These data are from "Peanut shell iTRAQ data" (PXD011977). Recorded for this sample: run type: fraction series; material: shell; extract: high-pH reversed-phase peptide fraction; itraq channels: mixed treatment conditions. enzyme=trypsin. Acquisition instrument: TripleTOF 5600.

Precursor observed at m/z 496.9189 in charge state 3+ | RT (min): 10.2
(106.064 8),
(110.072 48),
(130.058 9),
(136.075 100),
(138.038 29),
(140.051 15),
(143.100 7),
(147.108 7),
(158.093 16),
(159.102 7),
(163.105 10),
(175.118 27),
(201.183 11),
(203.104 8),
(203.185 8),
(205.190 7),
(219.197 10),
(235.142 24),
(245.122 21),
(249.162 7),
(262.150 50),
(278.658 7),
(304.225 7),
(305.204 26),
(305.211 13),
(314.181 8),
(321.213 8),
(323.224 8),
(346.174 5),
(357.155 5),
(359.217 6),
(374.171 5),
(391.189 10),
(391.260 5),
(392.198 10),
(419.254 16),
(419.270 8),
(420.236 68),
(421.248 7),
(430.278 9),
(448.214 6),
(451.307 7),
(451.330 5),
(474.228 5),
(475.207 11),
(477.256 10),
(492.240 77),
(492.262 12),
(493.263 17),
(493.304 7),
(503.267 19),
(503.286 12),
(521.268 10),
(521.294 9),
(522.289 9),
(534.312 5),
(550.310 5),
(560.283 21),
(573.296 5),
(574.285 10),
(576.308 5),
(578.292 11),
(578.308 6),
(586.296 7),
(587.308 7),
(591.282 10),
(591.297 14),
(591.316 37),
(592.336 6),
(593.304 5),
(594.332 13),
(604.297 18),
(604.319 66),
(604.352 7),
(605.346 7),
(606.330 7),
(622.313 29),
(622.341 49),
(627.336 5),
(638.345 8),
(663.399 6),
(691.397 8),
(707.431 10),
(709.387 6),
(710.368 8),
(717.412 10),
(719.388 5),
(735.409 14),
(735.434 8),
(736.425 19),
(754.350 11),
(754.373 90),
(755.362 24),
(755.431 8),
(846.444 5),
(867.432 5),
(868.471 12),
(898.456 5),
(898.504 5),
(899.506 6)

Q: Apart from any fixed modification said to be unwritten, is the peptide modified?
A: Yes, the peptide bears an iTRAQ 8-plex tag on the N-terminus.

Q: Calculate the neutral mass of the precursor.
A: 1487.735 Da, from (m/z − 1.00728) × 3.

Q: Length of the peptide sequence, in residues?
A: Length: 10 residues.

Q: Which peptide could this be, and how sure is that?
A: [+304.2054]-DTTIYVTESR, confident, 99%

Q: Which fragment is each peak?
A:
136.075 imm. Y
158.093 y1-NH3
175.118 y1
245.122 y2-NH3
262.150 y2
305.211 cleaved tag
374.171 y3-NH3
391.189 y3
420.236 b1
474.228 y4-H2O
475.207 y4-NH3
492.240 y4
503.286 b2-H2O
521.294 b2
573.296 y5-H2O
574.285 y5-NH3
591.316 y5
594.332 a3
604.319 b3-H2O
622.341 b3
717.412 b4-H2O
735.409 b4
754.373 y6

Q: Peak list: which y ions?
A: y1, y2, y3, y4, y5 and y6.

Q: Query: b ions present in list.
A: b1, b2, b3 and b4.

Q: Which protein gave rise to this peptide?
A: O-fucosyltransferase family protein (Ahy_B09g094593, A0A444XBP1), residues 297 to 306; the same sequence is also encoded elsewhere (other genes: 1).